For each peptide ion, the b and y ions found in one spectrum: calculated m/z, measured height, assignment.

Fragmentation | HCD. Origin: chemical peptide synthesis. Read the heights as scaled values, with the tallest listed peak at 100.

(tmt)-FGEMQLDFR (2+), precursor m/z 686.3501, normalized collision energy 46
175.119	52	y1
322.187	100	y2
377.239	9	b1
434.260	11	b2
437.214	2	y3
563.303	45	b3
694.343	12	b4
809.397	2	y6
822.402	8	b5
995.461	1	y8
1050.513	2	b7

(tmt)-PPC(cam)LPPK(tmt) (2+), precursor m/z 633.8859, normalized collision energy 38
327.223	5	b1
376.276	44	y1
473.328	25	y2
570.381	100	y3
584.306	20	b3
683.465	8	y4
697.390	37	b4
794.443	2	b5
843.496	3	y5
940.549	17	y6

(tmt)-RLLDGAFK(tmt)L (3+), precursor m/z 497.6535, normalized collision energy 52
132.102	7	y1
193.639	100	b1++
250.181	16	b2++
306.723	11	b3++
364.237	76	b4++
386.271	62	b1
392.748	26	b5++
428.266	6	b6++
489.360	45	y2
499.355	13	b2
501.800	2	b7++
612.439	13	b3
636.428	11	y3
707.465	2	y4
727.466	44	b4
764.487	4	y5
784.488	17	b5
855.525	6	b6
1002.593	4	b7

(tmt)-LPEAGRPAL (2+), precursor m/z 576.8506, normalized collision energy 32
203.139	1	y2
300.192	21	y3
343.254	100	b1
405.727	6	y8++
427.258	56	b6++
475.785	1	b7++
511.303	6	b8++
513.314	2	y5
569.350	22	b3
584.352	23	y6
640.387	5	b4
713.394	2	y7
810.447	90	y8

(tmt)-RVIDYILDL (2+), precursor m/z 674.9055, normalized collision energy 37
132.102	6	y1
247.129	16	y2
357.229	100	b4++
360.213	2	y3
386.271	3	b1
438.761	51	b5++
485.340	1	b2
495.303	44	b6++
551.845	20	b7++
598.424	2	b3
609.358	60	b8++
713.451	27	b4
876.514	25	b5
989.598	17	b6
1102.682	4	b7
1217.709	3	b8

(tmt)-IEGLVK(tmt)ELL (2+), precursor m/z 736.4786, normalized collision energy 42
343.254	65	b1
472.297	57	b2
529.318	49	b3
549.868	32	b6++
614.389	100	b7++
642.402	76	b4
670.931	16	b8++
731.486	50	y4
741.471	57	b5
830.555	21	y5
1000.660	24	y7
1129.703	25	y8